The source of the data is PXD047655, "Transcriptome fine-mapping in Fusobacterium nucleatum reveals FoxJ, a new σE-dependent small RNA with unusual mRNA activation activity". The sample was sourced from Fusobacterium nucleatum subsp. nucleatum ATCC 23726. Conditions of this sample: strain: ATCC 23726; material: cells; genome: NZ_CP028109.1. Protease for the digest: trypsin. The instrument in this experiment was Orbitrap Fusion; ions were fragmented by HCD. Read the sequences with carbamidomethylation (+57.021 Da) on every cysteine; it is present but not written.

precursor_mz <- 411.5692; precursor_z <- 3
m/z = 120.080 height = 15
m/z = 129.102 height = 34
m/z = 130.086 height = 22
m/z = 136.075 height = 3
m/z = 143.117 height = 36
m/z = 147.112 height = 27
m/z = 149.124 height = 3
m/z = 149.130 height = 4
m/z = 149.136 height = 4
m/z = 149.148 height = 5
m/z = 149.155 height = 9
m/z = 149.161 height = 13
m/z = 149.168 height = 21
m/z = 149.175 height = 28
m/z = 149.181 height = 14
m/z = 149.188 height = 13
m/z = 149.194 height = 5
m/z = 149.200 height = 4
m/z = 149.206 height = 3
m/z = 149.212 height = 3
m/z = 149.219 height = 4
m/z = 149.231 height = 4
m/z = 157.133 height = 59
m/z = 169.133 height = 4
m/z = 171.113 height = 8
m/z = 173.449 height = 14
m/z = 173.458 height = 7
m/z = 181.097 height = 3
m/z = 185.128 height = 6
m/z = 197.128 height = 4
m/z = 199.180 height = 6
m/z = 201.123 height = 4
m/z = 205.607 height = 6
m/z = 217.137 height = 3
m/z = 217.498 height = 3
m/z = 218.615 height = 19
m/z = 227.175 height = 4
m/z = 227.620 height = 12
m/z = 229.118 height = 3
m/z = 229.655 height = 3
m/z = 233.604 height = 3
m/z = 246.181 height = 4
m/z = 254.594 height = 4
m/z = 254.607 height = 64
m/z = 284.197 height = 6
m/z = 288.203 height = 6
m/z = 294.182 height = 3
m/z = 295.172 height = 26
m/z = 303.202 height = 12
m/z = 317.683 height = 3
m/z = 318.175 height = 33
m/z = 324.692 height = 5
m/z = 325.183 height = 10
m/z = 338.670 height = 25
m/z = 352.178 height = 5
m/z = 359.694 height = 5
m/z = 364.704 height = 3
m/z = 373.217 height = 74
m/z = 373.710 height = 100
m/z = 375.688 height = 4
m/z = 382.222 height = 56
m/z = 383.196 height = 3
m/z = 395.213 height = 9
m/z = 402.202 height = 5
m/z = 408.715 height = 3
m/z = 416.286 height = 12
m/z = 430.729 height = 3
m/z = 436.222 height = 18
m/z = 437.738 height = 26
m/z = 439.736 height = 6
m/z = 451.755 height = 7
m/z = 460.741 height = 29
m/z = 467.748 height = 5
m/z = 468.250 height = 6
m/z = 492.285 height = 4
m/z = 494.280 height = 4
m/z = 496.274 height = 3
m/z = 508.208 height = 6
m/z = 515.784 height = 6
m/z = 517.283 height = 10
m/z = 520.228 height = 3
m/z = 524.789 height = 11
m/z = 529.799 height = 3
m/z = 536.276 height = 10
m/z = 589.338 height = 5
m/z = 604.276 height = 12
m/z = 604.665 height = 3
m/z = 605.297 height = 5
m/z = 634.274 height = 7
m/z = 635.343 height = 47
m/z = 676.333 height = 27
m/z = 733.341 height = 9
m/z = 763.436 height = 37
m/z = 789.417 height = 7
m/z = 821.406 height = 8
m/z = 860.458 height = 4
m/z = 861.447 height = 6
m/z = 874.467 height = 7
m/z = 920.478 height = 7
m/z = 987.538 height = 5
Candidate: ALGIDPVILGVK with a calcium ion in place of two protons (+37.947 Da) (unlocalised), likely, 75%
Peak identities: y1 at 147.11, y2 at 246.18, y3 at 303.20, y4 at 416.29, y8 2+ at 439.74, y9 2+ at 496.27, y10 2+ at 524.79, b2 at 185.13, b5 at 508.21, y1-H2O at 129.10, y1-NH3 at 130.09, y8-H2O at 860.46, y8-H2O 2+ at 430.73, y10-H2O 2+ at 515.78, a2 at 157.13